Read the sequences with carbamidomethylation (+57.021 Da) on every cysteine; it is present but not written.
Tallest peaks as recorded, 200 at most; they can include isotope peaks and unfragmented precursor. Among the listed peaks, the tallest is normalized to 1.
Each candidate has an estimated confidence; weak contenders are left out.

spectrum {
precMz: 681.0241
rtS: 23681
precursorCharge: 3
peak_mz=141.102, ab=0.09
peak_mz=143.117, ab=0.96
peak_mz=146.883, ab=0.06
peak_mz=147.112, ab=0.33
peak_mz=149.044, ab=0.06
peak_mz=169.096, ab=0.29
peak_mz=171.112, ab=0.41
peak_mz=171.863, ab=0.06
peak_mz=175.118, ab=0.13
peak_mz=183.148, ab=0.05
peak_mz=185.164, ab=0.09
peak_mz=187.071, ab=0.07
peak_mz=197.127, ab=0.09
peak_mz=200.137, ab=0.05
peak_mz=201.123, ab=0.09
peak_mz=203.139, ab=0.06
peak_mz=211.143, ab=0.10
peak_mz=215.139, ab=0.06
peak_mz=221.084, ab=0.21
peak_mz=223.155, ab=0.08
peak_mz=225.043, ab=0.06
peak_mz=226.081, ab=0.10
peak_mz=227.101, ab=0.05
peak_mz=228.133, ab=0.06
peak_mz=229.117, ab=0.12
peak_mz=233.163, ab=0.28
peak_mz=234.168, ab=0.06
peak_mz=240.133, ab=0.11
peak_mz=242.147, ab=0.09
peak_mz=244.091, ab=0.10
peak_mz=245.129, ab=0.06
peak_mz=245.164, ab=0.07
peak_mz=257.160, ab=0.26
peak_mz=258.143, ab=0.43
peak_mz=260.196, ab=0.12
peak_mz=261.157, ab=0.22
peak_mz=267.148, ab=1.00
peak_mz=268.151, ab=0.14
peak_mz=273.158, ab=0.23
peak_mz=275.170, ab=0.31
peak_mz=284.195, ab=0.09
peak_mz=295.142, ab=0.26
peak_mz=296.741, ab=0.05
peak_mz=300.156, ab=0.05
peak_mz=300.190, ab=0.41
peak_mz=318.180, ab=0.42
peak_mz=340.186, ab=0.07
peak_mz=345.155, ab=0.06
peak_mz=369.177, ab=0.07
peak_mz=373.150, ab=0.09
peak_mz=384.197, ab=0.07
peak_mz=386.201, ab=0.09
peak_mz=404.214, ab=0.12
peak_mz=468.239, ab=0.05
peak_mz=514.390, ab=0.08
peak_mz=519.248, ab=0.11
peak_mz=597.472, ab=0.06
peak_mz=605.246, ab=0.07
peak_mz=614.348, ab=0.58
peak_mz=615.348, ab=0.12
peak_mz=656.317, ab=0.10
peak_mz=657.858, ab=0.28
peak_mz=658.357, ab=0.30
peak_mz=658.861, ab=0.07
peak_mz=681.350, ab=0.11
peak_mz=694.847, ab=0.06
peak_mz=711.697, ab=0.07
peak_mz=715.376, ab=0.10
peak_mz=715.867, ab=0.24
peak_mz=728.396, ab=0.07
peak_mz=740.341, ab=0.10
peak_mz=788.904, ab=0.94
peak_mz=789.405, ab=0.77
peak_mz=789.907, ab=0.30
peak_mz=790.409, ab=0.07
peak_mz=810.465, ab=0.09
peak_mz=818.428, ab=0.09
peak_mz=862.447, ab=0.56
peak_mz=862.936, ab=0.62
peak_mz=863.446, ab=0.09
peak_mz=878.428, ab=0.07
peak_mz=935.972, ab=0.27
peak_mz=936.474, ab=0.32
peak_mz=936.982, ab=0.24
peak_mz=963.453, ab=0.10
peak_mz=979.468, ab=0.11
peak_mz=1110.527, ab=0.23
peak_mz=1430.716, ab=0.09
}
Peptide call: GLFFFDNSFRPVPLEQK
Confidence: confident
PTMs: none
Theoretical neutral mass: 2040.0469 Da
Cleavages seen: 10 of 16
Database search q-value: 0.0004
Protein match: U5 small nuclear ribonucleoprotein 200 kDa helicase (TRIADDRAFT_51100, B3SBW2)
Neutral mass: 2040.050 Da
Fragment annotation: 147.112 y1, 275.170 y2, 404.214 y3, 614.348 y5, 810.465 y7, 657.858 y11²⁺, 715.376 y12²⁺, 788.904 y13²⁺, 862.447 y14²⁺, 935.972 y15²⁺, 171.112 b2, 318.180 b3, 257.160 y2-H2O, 258.143 y2-NH3, 386.201 y3-H2O, 143.117 a2, 183.148 internal PL-CO, 197.127 internal PV, 211.143 internal PL, 233.163 internal LF-CO, 261.157 internal LF, 267.148 internal FF-CO, 295.142 internal FF, 340.186 internal PLE, 234.168 internal LF-CO M+1, 268.151 internal FF-CO M+1, 615.348 y5 M+1, 658.357 y11²⁺ M+1, 658.861 y11²⁺ M+2, 789.405 y13²⁺ M+1, 789.907 y13²⁺ M+2, 790.409 y13²⁺ M+3, 936.474 y15²⁺ M+1, 936.982 y15²⁺ M+2

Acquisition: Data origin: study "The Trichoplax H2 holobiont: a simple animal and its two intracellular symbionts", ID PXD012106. The sample was prepared from Trichoplax sp. H2. Sample details: material: whole animals. Enzymatic digestion was performed using trypsin. The spectra come from Q Exactive, and fragmentation was by HCD.